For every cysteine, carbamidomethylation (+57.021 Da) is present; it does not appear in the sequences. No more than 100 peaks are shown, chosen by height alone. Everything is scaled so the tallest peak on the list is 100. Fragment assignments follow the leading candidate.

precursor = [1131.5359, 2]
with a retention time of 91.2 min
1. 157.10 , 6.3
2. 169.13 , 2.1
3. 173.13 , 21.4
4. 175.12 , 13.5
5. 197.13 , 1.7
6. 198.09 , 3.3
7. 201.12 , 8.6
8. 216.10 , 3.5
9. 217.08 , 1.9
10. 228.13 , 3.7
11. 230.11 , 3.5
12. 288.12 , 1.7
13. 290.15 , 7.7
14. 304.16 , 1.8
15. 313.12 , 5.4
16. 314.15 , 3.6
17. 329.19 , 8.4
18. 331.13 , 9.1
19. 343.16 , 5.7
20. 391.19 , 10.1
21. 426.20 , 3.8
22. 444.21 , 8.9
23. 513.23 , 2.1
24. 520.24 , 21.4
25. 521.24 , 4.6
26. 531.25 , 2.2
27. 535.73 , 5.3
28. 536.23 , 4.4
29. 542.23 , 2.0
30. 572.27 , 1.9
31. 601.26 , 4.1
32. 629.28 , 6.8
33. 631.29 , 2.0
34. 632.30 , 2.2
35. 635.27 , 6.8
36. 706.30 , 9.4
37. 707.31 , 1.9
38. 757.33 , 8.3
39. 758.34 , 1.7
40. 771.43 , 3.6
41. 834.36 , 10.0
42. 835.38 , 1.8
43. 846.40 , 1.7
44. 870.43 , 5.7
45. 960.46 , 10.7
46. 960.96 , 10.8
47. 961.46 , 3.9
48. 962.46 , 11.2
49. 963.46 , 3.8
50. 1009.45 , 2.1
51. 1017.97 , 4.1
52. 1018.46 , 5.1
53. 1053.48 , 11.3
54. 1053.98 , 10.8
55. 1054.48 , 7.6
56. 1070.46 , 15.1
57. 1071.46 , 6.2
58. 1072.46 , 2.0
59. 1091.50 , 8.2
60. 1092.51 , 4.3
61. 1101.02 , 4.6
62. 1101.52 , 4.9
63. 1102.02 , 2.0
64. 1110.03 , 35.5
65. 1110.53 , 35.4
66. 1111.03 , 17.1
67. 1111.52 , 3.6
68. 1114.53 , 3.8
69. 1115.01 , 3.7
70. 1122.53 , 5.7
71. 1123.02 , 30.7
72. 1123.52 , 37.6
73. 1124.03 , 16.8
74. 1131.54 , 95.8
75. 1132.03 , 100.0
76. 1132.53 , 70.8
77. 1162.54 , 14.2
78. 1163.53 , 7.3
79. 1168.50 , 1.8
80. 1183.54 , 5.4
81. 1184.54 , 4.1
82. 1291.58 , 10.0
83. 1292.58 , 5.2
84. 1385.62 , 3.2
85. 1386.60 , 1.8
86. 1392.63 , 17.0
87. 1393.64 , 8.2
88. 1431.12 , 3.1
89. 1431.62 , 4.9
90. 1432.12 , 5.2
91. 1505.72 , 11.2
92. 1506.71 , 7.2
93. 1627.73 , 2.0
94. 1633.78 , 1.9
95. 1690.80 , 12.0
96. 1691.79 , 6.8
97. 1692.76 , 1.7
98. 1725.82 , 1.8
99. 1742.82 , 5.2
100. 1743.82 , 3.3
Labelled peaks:
y1 +R	175.12
y2 +E	304.16
y3 +S	391.19
y4 +E	520.24
y5 +D	635.27
y6 +A	706.30
y7 +Q	834.36
y8 +K	962.46
y9 +E	1091.50
y10 +A	1162.54
y11 +E	1291.58
y12 +T	1392.63
y13 +L	1505.72
y14 +Q	1633.78
y15 +G	1690.80
y17(2+) +TQ	960.46
y18(2+) +D	1017.97
y19(2+) +A	1053.48
b1 +[Carbamyl]-L	157.10
b2 +A	228.13
b3 +D	343.16
b4 +T	444.21
b5 +Q	572.27
b6 +G	629.28
b8 +QL	870.43
b16	1742.82
y18-NH3(2+)	1009.45
b4-H2O	426.20
b16-NH3	1725.82
prec-H2O(2+)	1122.53
prec-NH3(2+)	1123.02
prec(2+)	1131.54
int DT	217.08
int TQ	230.11
int ADT	288.12
int QGQ	314.15
int AEK	329.19
y4 M+1	521.24
y6 M+1	707.31
y17(2+) M+1	960.96
y17(2+) M+2	961.46
y8 M+1	963.46
y19(2+) M+1	1053.98
y9 M+1	1092.51
prec-NH3(2+) M+1	1123.52
prec-NH3(2+) M+2	1124.03
prec(2+) M+1	1132.03
prec(2+) M+2	1132.53
y11 M+1	1292.58
y12 M+1	1393.64
y13 M+1	1506.71
b16 M+1	1743.82
Peptide call: [Carbamyl]-LADTQGQLTEAEKQADESER (highly likely)
Formula: C90H148N28O40
Matched intensity: 69%
Backbone bonds with an ion: 19 of 19

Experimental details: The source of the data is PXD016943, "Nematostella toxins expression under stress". The sample under study is from Nematostella vectensis. Digestion of the proteins employed trypsin. The measurements used Q Exactive as the mass spectrometer and HCD for fragmentation.